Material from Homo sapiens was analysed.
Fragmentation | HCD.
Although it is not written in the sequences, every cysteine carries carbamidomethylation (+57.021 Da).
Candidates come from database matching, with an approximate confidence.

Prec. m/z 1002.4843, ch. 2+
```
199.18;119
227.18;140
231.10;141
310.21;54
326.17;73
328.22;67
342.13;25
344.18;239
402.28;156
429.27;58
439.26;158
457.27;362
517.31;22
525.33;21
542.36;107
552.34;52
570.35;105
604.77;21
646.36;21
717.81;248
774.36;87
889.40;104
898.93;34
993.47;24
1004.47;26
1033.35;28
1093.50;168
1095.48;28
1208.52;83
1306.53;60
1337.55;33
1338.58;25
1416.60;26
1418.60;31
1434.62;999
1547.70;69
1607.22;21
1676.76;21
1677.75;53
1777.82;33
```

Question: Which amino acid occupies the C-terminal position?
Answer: That is lysine (K).

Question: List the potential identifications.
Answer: LITELPEDGCTEEDVRK - very high

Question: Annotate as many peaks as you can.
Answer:
m/z 199.18: a2
m/z 227.18: b2
m/z 231.10: TE internal
m/z 310.21: b3-H2O
m/z 326.17: ITE-H2O internal
m/z 328.22: b3
m/z 342.13: PED internal
m/z 344.18: ITE internal
m/z 402.28: y3
m/z 429.27: a4
m/z 439.26: b4-H2O
m/z 457.27: b4
m/z 517.31: y4
m/z 542.36: a5
m/z 552.34: b5-H2O
m/z 570.35: b5
m/z 604.77: y10++
m/z 646.36: y5
m/z 717.81: y12++
m/z 774.36: y13++
m/z 889.40: y15++
m/z 993.47: p-H2O++
m/z 1093.50: y9
m/z 1208.52: y10
m/z 1337.55: y11
m/z 1416.60: y12-H2O
m/z 1434.62: y12
m/z 1547.70: y13
m/z 1676.76: y14
m/z 1777.82: y15

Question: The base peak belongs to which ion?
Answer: m/z: 1434.62 | Ion: y12 | Description: the last 12 residues (PEDGCTEEDVRK), charge 1+